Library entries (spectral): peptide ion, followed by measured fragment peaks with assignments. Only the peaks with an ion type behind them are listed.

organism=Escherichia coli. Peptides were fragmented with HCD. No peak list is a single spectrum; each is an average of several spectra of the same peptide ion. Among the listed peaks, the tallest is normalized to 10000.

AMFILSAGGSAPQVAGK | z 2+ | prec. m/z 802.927
120.08 [5186] imm. F
129.10 [3564] y1-H2O
130.09 [671] y1-NH3
147.11 [1396] y1
171.11 [718] internal VA
173.13 [465] internal LS-CO
175.09 [1140] a2
186.12 [608] y2-H2O
199.18 [567] internal IL-CO
201.12 [896] internal LS
203.09 [4026] b2
204.14 [2345] y2
226.12 [1827] internal PQ
227.18 [480] internal IL
233.17 [2046] internal FI-CO
261.16 [1498] internal FI
275.17 [3032] y3
279.12 [700] internal MF
325.19 [1613] internal PQV
350.15 [10000] b3
374.24 [2013] y4
392.20 [903] internal MFI
435.24 [2455] a4
463.24 [3950] b4
548.33 [721] a5
576.32 [1023] b5
599.35 [8125] y6
670.39 [1793] y7
757.42 [1198] y8
814.45 [2644] y9
871.47 [8501] y10
942.50 [4204] y11
1029.54 [8652] y12
1142.62 [4458] y13
1143.61 [2008] y13 13C
1255.70 [822] y14
Confidence: almost certain, 99%

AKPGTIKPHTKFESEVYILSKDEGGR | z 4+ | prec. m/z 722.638
200.14 [3617] b2
256.13 [1232] internal PGT
289.16 [802] y3
369.22 [1136] internal PGTI
374.69 [707] y7++
418.21 [1780] y4
431.23 [693] y8++
533.23 [1975] y5
618.84 [877] y11++
661.33 [1354] y6
672.86 [6709] y24++++
673.11 [10000] y24++++ 13C
673.36 [7248] y24++++ 13C2
726.88 [1684] y13++
748.36 [4620] y7
861.45 [4162] y8
864.46 [1221] y23+++
864.78 [1348] y23+++ 13C
896.82 [8735] y24+++
957.51 [887] b17++
974.53 [1589] y9
1005.54 [1422] b18-NH3++
1096.56 [2591] y19++
1137.60 [1995] y10
Confidence: almost certain, 99%

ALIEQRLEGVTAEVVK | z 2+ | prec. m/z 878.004
129.10 [7043] y1-H2O
130.09 [3579] y1-NH3
147.11 [7935] y1
157.13 [1400] a2
173.09 [1427] internal TA
185.13 [1878] b2
201.09 [1059] internal AE
228.17 [1476] y2-H2O
229.16 [2544] y2-NH3
246.18 [9112] y2
302.14 [2962] internal TAE
345.25 [3317] y3
474.29 [1329] y4
555.32 [1572] b5
596.84 [3159] b11-H2O++
605.85 [2735] b11++
632.36 [3521] b12-H2O++
641.37 [1107] b12++
646.38 [1727] y6
664.88 [2669] y12++
705.89 [4254] b13++
755.43 [1601] b14++
802.47 [1869] y8
869.00 [4170] precursor-H2O++
869.50 [4858] precursor-NH3++
953.55 [4329] b8
1010.57 [1299] b9
1109.64 [6559] b10
1210.69 [1677] b11
1281.72 [2123] b12
1410.77 [10000] b13
1481.85 [1589] a14
1509.84 [7131] b14
1580.91 [1626] a15
1608.91 [4241] b15
Confidence: almost certain, 99%